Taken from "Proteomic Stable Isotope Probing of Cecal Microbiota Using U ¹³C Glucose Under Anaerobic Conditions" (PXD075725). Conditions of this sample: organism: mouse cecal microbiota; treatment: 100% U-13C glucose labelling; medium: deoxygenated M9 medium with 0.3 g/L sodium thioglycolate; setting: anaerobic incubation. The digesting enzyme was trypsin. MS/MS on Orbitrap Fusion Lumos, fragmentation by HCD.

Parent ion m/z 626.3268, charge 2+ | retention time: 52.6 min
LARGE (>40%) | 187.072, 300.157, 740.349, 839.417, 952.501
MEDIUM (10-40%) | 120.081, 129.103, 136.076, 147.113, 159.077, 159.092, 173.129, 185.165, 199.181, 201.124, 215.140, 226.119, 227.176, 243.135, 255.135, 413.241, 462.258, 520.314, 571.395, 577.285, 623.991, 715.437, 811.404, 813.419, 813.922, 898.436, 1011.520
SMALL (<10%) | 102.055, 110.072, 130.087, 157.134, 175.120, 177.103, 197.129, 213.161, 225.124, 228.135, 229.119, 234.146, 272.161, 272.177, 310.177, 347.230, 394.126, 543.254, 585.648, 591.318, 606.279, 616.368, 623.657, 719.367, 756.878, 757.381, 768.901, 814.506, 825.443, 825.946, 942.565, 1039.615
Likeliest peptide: DALIVYDDLSK
ID confidence: near certain, 99%
PTMs: none; Molecular formula: C56H90N12O20; Calculated monoisotopic mass: 1250.6394 Da; Share of listed intensity explained: 60%; Stretches of unproven order: D1-A2
Peak annotations:
- y1-H2O, 129.103
- y1-NH3, 130.087
- Imm-Y, 136.076
- y1, 147.113
- a2, 159.077
- internal-LS-CO, 173.129
- internal-IV-CO, 185.165
- b2, 187.072
- internal-LI-CO, 199.181
- internal-LS, 201.124
- internal-IV, 213.161
- internal-LI, 227.176
- internal-DL, 229.119
- y2, 234.146
- a3, 272.161
- b3, 300.157
- y3, 347.230
- internal-YDD, 394.126
- b4, 413.241
- y4, 462.258
- y5, 577.285
- y6, 740.349
- y7, 839.417
- y8, 952.501